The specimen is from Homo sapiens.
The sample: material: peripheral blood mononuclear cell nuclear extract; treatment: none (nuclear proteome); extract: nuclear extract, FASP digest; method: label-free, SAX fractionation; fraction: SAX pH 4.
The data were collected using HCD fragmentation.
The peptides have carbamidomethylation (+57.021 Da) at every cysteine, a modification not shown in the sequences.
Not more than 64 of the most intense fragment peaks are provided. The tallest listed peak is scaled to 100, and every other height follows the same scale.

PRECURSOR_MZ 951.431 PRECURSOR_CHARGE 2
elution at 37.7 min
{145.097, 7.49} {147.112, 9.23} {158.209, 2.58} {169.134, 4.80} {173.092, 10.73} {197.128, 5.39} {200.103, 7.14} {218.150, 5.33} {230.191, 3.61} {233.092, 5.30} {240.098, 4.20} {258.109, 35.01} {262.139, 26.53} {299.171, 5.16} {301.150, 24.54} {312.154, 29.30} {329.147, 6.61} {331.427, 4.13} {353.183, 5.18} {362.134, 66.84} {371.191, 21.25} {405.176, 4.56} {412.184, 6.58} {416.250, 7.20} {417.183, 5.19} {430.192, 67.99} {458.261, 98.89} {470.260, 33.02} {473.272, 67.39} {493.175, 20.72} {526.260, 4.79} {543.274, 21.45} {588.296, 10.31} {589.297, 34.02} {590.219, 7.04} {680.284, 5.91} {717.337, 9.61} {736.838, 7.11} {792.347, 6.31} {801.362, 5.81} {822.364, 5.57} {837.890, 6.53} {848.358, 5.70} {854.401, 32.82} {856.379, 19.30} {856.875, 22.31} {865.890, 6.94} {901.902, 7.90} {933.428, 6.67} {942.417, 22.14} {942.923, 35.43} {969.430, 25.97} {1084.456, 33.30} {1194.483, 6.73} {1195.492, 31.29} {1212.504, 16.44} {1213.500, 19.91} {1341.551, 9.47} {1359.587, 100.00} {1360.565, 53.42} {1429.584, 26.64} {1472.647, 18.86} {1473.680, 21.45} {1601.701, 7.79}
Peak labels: 147.112 y1 +K | 218.150 y2 +A | 416.250 y4 +PT | 473.272 y5 +G | 588.296 y6 +D | 717.337 y7 +E | 854.401 y8 +H | 969.430 y9 +N(+0.98) | 1084.456 y10 +D | 1212.504 y11 +Q | 1359.587 y12 +F | 680.284 y12^2 | 1472.647 y13 +I | 736.838 y13^2 | 1601.701 y14 +E | 801.362 y14^2 | 173.092 b2 +TA | 301.150 b3 +Q | 430.192 b4 +E | 543.274 b5 +I | 933.428 b8 +FQD | 1429.584 b12 | 792.347 b14^2 +GP | 1194.483 y11-H2O | 1195.492 y11-NH3 | 1341.551 y12-H2O | 856.379 y15-H2O^2 | 856.875 y15-NH3^2 | 412.184 b4-H2O | 526.260 b5-NH3 | 145.097 a2 | 942.417 precursor-H2O^2 | 942.923 precursor-NH3^2 | 200.103 internal AQ | 240.098 internal QE-H2O | 258.109 internal QE | 329.147 internal AQE | 353.183 internal QEI-H2O | 371.191 internal QEI | 1213.500 y11+i
Potential peptides:
1. TAQEIFQDN(+0.98)HEDGPTAK | 0.99
Calculated monoisotopic mass: 1900.8439 Da
Share of listed intensity explained: 63%
Backbone bonds with an ion: 15 of 16
Protein: X-ray repair cross-complementing protein 5 (XRCC5, P13010)
Taxon: Homo sapiens
Order not fixed by the main ion series: T1-A2